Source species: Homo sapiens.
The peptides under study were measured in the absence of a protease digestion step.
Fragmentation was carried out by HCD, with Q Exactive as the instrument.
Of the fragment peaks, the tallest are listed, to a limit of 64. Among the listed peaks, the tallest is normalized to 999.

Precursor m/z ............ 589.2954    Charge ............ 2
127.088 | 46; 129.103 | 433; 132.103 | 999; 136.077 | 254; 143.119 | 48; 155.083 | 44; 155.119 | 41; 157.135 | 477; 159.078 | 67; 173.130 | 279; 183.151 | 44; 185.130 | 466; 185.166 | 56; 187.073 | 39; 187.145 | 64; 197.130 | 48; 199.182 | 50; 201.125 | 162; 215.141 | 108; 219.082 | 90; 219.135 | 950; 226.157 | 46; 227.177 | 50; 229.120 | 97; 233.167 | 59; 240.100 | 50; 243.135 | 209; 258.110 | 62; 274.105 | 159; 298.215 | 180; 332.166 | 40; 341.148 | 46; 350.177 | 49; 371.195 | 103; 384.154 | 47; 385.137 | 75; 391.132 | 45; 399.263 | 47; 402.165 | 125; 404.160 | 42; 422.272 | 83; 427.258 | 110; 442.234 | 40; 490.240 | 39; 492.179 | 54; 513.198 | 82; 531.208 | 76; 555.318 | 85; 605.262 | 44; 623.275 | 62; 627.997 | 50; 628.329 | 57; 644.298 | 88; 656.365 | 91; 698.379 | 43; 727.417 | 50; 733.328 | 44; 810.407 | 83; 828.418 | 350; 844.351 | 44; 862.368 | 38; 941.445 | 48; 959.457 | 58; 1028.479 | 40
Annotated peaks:
mz,ion
132.103,y1
157.135,a2
159.078,internal TG
185.130,b2
199.182,internal LL-CO
201.125,y2-H2O
215.141,internal LE-CO
219.082,internal MS
219.135,y2
227.177,internal LL
240.100,internal EQ-H2O
243.135,internal LE
258.110,internal EQ
274.105,internal TGD
298.215,b3
332.166,y3-H2O
350.177,y3
371.195,internal LEQ
391.132,internal GDMS
399.263,a4
402.165,internal QTGD
427.258,b4
555.318,b5
605.262,y6-H2O
623.275,y6
656.365,b6
733.328,y7-H2O
810.407,b8-H2O
828.418,b8
862.368,y8-H2O
941.445,b9-H2O
959.457,b9
1028.479,b10-H2O
Peptide: ALLEQTGDMSL
ID confidence: firm, 99%
Modified residues: none; Mass error: +5.6 ppm; Cleavages seen: 8 of 10; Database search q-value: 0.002; Species: Homo sapiens; Precursor neutral mass: 1176.576 Da; Order not fixed by the main ion series: A1-L2, G7-D8